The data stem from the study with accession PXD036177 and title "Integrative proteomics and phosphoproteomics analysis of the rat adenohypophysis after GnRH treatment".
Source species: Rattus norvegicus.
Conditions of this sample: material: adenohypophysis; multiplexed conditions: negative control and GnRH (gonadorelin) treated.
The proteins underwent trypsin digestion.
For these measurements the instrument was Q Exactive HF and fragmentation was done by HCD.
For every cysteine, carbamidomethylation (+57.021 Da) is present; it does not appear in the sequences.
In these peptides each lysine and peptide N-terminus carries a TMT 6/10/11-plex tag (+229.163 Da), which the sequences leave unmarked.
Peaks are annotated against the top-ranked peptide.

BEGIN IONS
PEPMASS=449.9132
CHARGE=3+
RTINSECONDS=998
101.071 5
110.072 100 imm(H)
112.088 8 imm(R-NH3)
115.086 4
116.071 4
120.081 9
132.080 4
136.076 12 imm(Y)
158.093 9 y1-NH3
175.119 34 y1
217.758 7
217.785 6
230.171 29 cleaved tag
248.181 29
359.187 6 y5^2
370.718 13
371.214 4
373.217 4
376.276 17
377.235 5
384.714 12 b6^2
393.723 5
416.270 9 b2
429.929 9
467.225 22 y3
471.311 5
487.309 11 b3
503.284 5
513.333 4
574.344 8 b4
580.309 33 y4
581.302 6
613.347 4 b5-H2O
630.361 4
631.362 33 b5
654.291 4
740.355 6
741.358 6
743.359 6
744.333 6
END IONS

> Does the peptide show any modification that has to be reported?
No modification to report.

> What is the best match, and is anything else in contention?
SVASGHLYER
Est. probability: 99%

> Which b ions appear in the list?
b2, b3, b4, b5 and b6.

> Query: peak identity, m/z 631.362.
At m/z 631.362 the ion is b5, which denotes the first 5 residues (SVASG), charge 1+.

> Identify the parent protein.
UDP-glucose:glycoprotein glucosyltransferase 1 (Uggt1, Q9JLA3), residues 1260 to 1269 (shared; other genes: 4).